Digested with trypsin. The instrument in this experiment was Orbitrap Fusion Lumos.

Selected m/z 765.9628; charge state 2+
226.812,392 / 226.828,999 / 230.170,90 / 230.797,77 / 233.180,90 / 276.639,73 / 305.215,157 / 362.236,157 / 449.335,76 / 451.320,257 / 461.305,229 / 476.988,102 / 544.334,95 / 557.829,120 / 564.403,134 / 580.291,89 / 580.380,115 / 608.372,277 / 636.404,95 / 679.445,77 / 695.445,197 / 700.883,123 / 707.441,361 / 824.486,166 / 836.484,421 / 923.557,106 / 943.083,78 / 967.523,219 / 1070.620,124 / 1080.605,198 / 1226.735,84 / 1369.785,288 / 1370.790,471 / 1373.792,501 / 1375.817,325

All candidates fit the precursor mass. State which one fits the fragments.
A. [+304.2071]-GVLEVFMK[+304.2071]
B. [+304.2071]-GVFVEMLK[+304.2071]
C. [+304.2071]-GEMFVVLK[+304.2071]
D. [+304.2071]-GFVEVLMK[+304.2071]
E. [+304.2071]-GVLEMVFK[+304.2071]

B fits best. Match counts for b and y ions: 5 for A, 13 for B, 5 for C, 7 for D and 5 for E.

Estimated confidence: 99%
Marked peaks:
| m/z | ion |
|---|---|
| 451.320 | y1 +K[+304.2071] |
| 564.403 | y2 +L |
| 695.445 | y3 +M |
| 824.486 | y4 +E |
| 923.557 | y5 +V |
| 1070.620 | y6 +F |
| 362.236 | b1 +[+304.2071]-G |
| 461.305 | b2 +V |
| 608.372 | b3 +F |
| 707.441 | b4 +V |
| 836.484 | b5 +E |
| 967.523 | b6 +M |
| 1080.605 | b7 +L |
| 580.380 | a3 |
| 679.445 | a4 |
| 305.215 | intact tag |